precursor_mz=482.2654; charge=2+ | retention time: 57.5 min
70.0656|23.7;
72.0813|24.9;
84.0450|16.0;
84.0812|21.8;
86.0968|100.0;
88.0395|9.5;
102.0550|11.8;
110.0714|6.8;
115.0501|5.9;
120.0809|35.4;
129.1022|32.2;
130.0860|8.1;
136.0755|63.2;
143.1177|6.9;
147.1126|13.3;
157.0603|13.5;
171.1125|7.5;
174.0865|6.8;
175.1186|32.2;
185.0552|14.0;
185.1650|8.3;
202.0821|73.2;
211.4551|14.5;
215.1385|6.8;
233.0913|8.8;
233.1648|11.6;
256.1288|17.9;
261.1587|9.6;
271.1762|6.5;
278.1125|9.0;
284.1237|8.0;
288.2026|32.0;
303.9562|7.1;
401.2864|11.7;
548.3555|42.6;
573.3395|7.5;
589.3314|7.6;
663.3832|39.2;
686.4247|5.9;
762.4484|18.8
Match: SNVDFLLR
Estimated confidence: 0.99
Runners-up: nothing close
Theoretical neutral mass: 962.5185 Da
Precursor mass error: -2.4 ppm
Matched intensity: 59%
Backbone bonds with an ion: 6 of 7
Fragment matches:
70.0656|23.7 = n/a;
72.0813|24.9 = immonium V;
84.0450|16.0 = n/a;
84.0812|21.8 = n/a;
86.0968|100.0 = immonium L/I;
88.0395|9.5 = immonium D;
102.0550|11.8 = n/a;
110.0714|6.8 = n/a;
115.0501|5.9 = n/a;
120.0809|35.4 = immonium F;
129.1022|32.2 = n/a;
130.0860|8.1 = n/a;
136.0755|63.2 = n/a;
143.1177|6.9 = n/a;
147.1126|13.3 = n/a;
157.0603|13.5 = n/a;
171.1125|7.5 = n/a;
174.0865|6.8 = a2+;
175.1186|32.2 = y1+;
185.0552|14.0 = b2-NH3+;
185.1650|8.3 = n/a;
202.0821|73.2 = b2+;
211.4551|14.5 = n/a;
215.1385|6.8 = n/a;
233.0913|8.8 = n/a;
233.1648|11.6 = internal-FL-CO;
256.1288|17.9 = n/a;
261.1587|9.6 = internal-FL;
271.1762|6.5 = y2-NH3+;
278.1125|9.0 = n/a;
284.1237|8.0 = b3-NH3+;
288.2026|32.0 = y2+;
303.9562|7.1 = n/a;
401.2864|11.7 = y3+;
548.3555|42.6 = y4+;
573.3395|7.5 = n/a;
589.3314|7.6 = n/a;
663.3832|39.2 = y5+;
686.4247|5.9 = n/a;
762.4484|18.8 = y6+

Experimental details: The sample is from Mus musculus. Proteolysis: trypsin. Instrument used: Q Exactive HF. Fragmentation used: HCD.